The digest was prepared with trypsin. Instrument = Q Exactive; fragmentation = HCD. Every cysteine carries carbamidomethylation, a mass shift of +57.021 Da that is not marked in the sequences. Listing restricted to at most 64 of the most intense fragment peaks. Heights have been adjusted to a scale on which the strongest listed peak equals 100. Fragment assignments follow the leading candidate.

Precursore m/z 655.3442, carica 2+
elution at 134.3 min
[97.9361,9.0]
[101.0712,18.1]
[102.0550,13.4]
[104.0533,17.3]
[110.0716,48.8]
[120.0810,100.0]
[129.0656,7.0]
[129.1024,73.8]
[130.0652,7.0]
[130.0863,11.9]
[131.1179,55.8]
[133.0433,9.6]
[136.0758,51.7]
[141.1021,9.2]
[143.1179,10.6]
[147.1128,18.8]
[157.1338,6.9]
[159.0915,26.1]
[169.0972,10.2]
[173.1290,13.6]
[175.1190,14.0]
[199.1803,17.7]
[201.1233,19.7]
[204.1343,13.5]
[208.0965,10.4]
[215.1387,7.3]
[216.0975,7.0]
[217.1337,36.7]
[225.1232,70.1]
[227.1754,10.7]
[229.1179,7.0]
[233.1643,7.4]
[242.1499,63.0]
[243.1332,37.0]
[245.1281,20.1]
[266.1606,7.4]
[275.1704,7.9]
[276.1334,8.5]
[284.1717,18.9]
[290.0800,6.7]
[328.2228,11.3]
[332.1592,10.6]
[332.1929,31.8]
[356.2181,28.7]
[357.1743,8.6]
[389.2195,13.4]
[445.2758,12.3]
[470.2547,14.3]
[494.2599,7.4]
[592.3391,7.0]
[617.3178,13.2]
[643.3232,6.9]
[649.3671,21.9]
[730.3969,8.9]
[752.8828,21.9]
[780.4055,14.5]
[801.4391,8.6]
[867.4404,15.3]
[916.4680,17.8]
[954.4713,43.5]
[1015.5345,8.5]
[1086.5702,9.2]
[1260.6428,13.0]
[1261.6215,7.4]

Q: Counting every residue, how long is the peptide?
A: A total of 13 residues.

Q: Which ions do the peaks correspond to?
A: 147.11 y_1+ | 204.13 y_2+ | 275.17 y_3+ | 332.19 y_4+ | 445.28 y_5+ | 592.34 y_6+ | 649.37 y_7+ | 780.41 y_8+ | 867.44 y_9+ | 954.47 y_10+ | 243.13 b_2+ | 356.22 b_3+ | 129.10 y_1-H2O+ | 130.09 y_1-NH3+ | 225.12 b_2-H2O+ | 102.06 a_1+ | 215.14 a_2+ | 328.22 a_3+ | 242.15 int IGA | 389.22 int FIGA | 104.05 immonium M | 120.08 immonium F

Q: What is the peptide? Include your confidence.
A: [Acetyl]-SLISSMGFIGAGK
Estimated confidence: high

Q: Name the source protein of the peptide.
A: Pyrroline-5-carboxylate reductase (NEMVEDRAFT_v1g160797, A7RN43), residues 2 to 14.

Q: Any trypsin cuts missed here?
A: The peptide contains none.